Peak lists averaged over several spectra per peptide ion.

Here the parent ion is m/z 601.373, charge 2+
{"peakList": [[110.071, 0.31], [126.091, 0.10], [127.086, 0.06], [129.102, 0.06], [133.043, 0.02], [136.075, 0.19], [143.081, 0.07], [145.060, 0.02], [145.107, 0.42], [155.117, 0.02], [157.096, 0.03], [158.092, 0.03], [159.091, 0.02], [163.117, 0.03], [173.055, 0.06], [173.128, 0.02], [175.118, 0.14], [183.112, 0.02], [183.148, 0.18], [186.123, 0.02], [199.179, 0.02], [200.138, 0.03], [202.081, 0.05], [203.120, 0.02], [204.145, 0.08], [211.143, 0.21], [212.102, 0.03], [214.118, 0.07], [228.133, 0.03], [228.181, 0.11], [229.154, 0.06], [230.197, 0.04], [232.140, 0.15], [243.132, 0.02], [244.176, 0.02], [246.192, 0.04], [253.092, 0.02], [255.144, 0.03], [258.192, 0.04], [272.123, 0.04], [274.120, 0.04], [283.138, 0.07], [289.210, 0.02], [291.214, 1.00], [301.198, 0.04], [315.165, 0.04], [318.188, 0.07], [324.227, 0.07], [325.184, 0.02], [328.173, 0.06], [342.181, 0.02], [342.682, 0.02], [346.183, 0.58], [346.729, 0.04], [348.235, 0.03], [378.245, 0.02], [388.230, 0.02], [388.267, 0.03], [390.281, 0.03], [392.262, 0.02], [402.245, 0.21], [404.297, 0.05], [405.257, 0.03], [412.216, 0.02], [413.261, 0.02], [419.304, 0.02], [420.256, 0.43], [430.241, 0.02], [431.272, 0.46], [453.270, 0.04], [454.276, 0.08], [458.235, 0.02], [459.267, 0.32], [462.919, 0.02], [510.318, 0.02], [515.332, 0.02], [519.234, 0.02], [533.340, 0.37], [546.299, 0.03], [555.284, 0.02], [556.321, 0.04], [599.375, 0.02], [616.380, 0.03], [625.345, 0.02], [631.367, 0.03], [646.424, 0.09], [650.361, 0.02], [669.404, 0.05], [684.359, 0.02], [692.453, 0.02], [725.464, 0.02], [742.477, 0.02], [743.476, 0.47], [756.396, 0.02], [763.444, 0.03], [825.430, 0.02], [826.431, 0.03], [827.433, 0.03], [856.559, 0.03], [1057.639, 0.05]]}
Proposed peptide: (+144.10)-SNLPIIEK(+144.10)
Probability: 0.99
Calculated mass: 1200.7322 Da | Intensity explained: 65% | Bond coverage: 7 of 7 | Order not shown by the fragments: none
Interpreted peaks: y(1) 291.214; b(2) 346.183; y(5) 743.476; a(3) 431.272; y(2) 420.256; intact tag 145.107; y(3) 533.340; b(3) 459.267; y(2)-H2O 402.245; int. LP 211.143; int. LP-CO 183.148; b(1) 232.140; y(4) 646.424; a(1) 204.145; a(2) 318.188; int. LPI 324.227; b(2)-H2O 328.173; b(5) 669.404; b(4) 556.321; int. PIIE 453.270; y(6) 856.559; int. NL 228.133; int. NL-CO 200.138; y(5)-H2O 725.464; int. NLP 325.184; int. IE 243.132; y(3)-H2O 515.332

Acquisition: Source species: Plasmodium falciparum. Peptides were fragmented with HCD.